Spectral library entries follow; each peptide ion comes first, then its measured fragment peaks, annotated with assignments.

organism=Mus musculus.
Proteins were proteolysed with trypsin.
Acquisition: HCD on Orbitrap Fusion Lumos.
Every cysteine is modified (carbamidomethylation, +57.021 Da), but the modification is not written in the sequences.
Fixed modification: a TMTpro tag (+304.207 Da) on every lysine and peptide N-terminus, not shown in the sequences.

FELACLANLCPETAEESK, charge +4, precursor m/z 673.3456
102.055(12) [imm E]; 104.107(13);
110.071(6); 120.081(21) [imm F];
136.076(12); 158.964(11);
173.092(5); 178.256(71);
178.266(43); 184.073(8);
227.104(6); 230.171(15);
258.109(9); 305.215(13) [tag ion];
310.140(11) [int. PET-H2O]; 328.151(7) [int. PET];
351.727(7); 357.543(5);
371.193(17); 381.177(16);
383.227(9); 388.288(7);
399.188(23) [int. PETA]; 400.255(10);
416.232(6); 417.737(8);
418.301(7); 451.320(100) [y1];
474.280(14); 516.789(6);
532.341(8); 538.353(44) [y2];
548.373(62); 564.403(23);
581.324(25) [b2]; 588.808(5) [y8-H2O²⁺];
631.411(19); 661.456(7);
665.375(9); 667.396(17) [y3];
668.869(11); 676.407(6);
685.353(9); 693.448(14);
694.410(30) [b3]; 702.447(63);
708.391(5); 736.367(8);
765.444(39) [b4]; 796.441(15) [y4];
806.534(23); 807.401(18);
834.465(22); 849.533(6);
867.476(10) [y5]; 888.510(6);
898.567(7); 920.486(10);
925.479(24) [b5]; 1034.533(7);
1100.626(25); 1194.618(13) [y8];
1336.719(7) [b9]; 1628.912(5)
Est. probability: 99%

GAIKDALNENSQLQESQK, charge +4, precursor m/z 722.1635
101.071(8) [imm Q]; 110.071(10);
178.260(57); 185.165(14);
210.025(9); 213.160(19);
216.098(8) [int. SQ]; 230.170(19);
241.082(7); 242.150(9) [int. QL];
244.092(8) [int. NE]; 274.690(17);
305.215(16) [tag ion]; 323.225(20);
325.188(10); 348.257(7);
388.289(9); 404.283(7);
433.273(7) [b2]; 451.320(100) [y1];
453.255(7) [y5-H2O²⁺]; 489.833(18) [b4²⁺];
507.636(18); 546.845(7);
547.347(34) [b5²⁺]; 548.374(29);
550.387(14); 562.351(8) [y2-NH3];
568.658(8); 574.664(12);
579.379(16) [y2]; 582.866(51) [b6²⁺];
625.411(7); 635.406(8);
638.906(6); 639.408(62) [b7²⁺];
655.042(7); 664.361(14);
664.901(30); 666.416(34) [y3];
696.429(34) [b8²⁺]; 712.931(7);
760.950(36) [b9²⁺]; 777.442(10) [y4-H2O];
795.457(28) [y4]; 817.973(33) [b10²⁺];
830.470(8); 834.538(11);
852.487(7) [b11-H2O²⁺]; 857.771(10);
861.487(17) [b11²⁺]; 870.007(12);
876.467(10); 877.462(11);
879.496(10); 906.487(9) [y5-NH3];
911.522(7); 916.514(13) [b12-H2O²⁺];
923.522(14); 925.017(8);
925.517(33) [b12²⁺]; 982.053(7) [b13²⁺];
1007.064(8); 1286.662(8)
Est. probability: 99%

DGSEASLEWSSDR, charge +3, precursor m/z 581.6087
102.055(15) [imm E]; 158.092(7) [y1-NH3];
159.092(33) [imm W]; 173.128(16) [int. SL-CO];
175.119(49) [y1]; 178.262(26);
194.081(7); 199.071(8);
201.123(8) [int. SL]; 210.026(8);
215.139(7) [int. LE-CO]; 230.170(12);
243.134(7) [int. LE]; 273.120(6) [y2-NH3];
290.146(7) [y2]; 298.118(6);
305.215(13) [tag ion]; 317.134(8) [y5-NH3²⁺];
323.225(7); 338.166(18);
360.152(5) [y3-NH3]; 377.178(19) [y3];
417.201(8); 420.242(14) [b1];
426.208(7); 434.257(6);
447.183(6) [y4-NH3]; 451.320(22);
459.747(7); 464.210(56) [y4];
477.263(16) [b2]; 536.300(7) [a3];
546.285(28) [b3-H2O]; 563.358(6);
564.296(31) [b3]; 572.847(7);
612.348(14); 632.279(6) [y5-H2O];
633.264(5) [y5-NH3]; 650.290(100) [y5];
665.341(12) [a4]; 675.327(7) [b4-H2O];
693.338(81) [b4]; 736.383(6) [a5];
761.321(16) [y6-H2O]; 764.375(37) [b5];
772.431(7); 779.332(75) [y6];
793.475(5); 823.412(7) [a6];
833.396(67) [b6-H2O]; 849.330(5);
851.407(45) [b6]; 892.416(20) [y7];
961.436(8) [y8-H2O]; 964.488(6) [b7];
979.446(23) [y8]; 1001.571(11);
1004.584(10); 1005.589(20);
1006.596(26); 1007.595(27);
1050.480(7) [y9]; 1093.533(12) [b8]
Est. probability: 99%

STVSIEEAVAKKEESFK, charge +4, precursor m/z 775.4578
173.129(10); 178.257(43);
178.267(16); 201.124(7);
211.145(8); 230.170(54);
245.078(10); 281.680(10);
305.215(27) [tag ion]; 323.226(8);
374.209(9); 388.289(14);
392.246(8) [b1]; 450.319(11);
451.320(100) [y1]; 490.327(12);
548.373(10); 550.390(19);
562.355(11); 563.405(16);
580.362(75); 592.365(11) [b3];
646.338(18); 679.396(21) [b4];
685.424(13) [y3]; 717.969(17);
727.870(18); 762.458(10) [b13³⁺];
777.403(26); 792.482(10) [b5];
805.474(8) [b14³⁺]; 812.921(27);
833.419(15); 862.516(8) [b11²⁺];
867.100(10); 869.469(16);
870.426(14); 876.432(13);
894.106(18); 900.110(10);
923.791(16); 926.979(19);
932.209(12); 940.082(15) [y8²⁺];
943.510(10) [y5]; 957.217(18);
975.570(9); 980.901(8);
981.239(29); 981.570(91);
989.609(8) [y9²⁺]; 1089.653(9) [y11²⁺];
1121.603(11) [b8]; 1154.177(8) [y12²⁺];
1220.689(7); 1237.115(10);
1389.811(9); 1391.834(14);
1392.816(14); 1393.288(8);
1393.808(35); 1394.287(17);
1395.293(17); 1395.796(46)
Est. probability: 99%